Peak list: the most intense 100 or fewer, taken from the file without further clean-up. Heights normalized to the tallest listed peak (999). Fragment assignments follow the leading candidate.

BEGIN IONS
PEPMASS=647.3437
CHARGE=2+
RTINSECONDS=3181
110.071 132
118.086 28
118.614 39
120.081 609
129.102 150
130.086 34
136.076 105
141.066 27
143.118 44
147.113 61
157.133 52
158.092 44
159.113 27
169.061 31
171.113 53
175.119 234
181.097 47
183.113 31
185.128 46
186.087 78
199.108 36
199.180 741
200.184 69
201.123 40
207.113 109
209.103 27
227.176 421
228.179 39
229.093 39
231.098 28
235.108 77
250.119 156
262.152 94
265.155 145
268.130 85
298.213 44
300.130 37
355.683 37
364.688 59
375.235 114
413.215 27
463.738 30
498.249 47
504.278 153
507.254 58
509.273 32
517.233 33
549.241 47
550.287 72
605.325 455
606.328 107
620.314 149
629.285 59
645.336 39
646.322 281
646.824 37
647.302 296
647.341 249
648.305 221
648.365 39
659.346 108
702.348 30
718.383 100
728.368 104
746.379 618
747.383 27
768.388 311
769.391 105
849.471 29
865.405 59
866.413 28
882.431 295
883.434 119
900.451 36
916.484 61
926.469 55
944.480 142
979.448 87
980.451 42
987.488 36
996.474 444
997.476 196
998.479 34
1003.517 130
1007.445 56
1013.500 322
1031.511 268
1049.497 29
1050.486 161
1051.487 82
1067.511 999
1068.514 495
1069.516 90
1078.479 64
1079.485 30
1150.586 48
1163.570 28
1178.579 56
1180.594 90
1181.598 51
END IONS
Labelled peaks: y1 +R 175.119 | y2 +S 262.152 | y3 +L 375.235 | y4 +E 504.278 | y5 +T 605.325 | y6 +Y 768.388 | y7 +N 882.431 | y8 +N 996.474 | y9 +A 1067.511 | y10 +L 1180.594 | b2 +LL 227.176 | b3 +A 298.213 | y1-NH3 158.092 | y7-NH3 865.405 | y8-NH3 979.448 | y9-H2O 1049.497 | y9-NH3 1050.486 | y10-NH3 1163.570 | b5-NH3 509.273 | a2 199.180 | prec²⁺ 647.341 | int LA-CO 157.133 | int LS-H2O 183.113 | int LA 185.128 | int AN 186.087 | int LS 201.123 | int NN 229.093 | int TE 231.098 | int ANN 300.130 | int LANN 413.215 | Y immonium 136.076 | a2 iso1 200.184 | b2 iso1 228.179 | y5 iso1 606.328 | y6 iso1 769.391 | y7-NH3 iso1 866.413 | y7 iso1 883.434 | y8-NH3 iso1 980.451 | y8 iso1 997.476 | y8 iso2 998.479 | y9-NH3 iso1 1051.487 | y9 iso1 1068.514 | y9 iso2 1069.516 | y10 iso1 1181.598
Sequence: LLANNYTELSR
Reliability: firm, 99%
Monoisotopic mass: 1292.6725 Da | Precursor mass error: +0.3 ppm | Matched intensity: 55% | Bonds covered: 10 of 10 | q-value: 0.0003

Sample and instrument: Protease: trypsin. The peptide ions were fragmented by HCD; the mass spectrometer was Orbitrap Exploris 480.